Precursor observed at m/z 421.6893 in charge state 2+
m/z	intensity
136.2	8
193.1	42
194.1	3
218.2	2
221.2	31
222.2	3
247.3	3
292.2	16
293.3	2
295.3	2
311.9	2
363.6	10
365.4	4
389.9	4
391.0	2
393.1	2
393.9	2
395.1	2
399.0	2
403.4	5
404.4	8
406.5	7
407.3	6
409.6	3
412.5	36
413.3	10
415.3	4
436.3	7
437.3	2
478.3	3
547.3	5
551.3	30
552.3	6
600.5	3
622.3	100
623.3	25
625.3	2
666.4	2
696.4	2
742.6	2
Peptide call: GYADAM[Oxidation]AK, 99%
Elemental formula: C35H55N9O13S
Explained intensity: 77%
Backbone bonds with an ion: 6 of 7
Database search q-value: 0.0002
Order not shown by the fragments: G1-Y2
Peak identities: 218.2 -> y2 +AK | 365.4 -> y3 +M[Oxidation] | 436.3 -> y4 +A | 551.3 -> y5 +D | 622.3 -> y6 +A | 221.2 -> b2 +GY | 292.2 -> b3 +A | 478.3 -> b5 +DA | 625.3 -> b6 +M[Oxidation] | 696.4 -> b7 +A | 193.1 -> a2 | 412.5 -> precursor-H2O 2+ | 136.2 -> immonium Y | 437.3 -> y4 iso1 | 552.3 -> y5 iso1 | 623.3 -> y6 iso1

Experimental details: Species listed for the study: Bathymodiolus thermophilus and Bathymodiolus azoricus. Experimental condition: material: gill tissue. Enzymatic digestion was performed using trypsin. MS2 resolution: low (0.5 m/z tolerance).